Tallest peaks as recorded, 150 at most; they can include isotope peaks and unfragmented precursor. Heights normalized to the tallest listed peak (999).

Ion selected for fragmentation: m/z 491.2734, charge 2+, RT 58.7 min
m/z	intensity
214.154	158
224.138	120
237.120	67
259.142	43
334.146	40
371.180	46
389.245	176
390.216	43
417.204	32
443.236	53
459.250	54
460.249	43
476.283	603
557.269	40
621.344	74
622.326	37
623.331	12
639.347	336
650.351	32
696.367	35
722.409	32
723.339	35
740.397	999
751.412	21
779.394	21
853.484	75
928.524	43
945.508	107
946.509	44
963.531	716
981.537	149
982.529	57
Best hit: QITYSLTR
Certainty: 99%
Modifications: none
Intensity explained: 65%
Bond coverage: 5 of 7
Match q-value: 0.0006
Organism: Xenopus laevis
Stretches of unproven order: L6-R8
Explained peaks:
389.245,y3
476.283,y4
639.347,y5
740.397,y6
853.484,y7
259.142,y2-NH3
459.250,y4-NH3
621.344,y5-H2O
622.326,y5-NH3
224.138,b2-H2O
214.154,a2
981.537,parent
623.331,y5-NH3 iso1

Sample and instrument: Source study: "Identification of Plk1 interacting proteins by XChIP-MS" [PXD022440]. The sample was obtained from Xenopus laevis. Sample details: material: chromatin immunoprecipitate from sperm nuclei replicated in egg extract; extract: formaldehyde cross-linked chromatin immunoprecipitation, in-gel tryptic digest. Cleavage enzyme: trypsin. Instrument = TripleTOF 4600.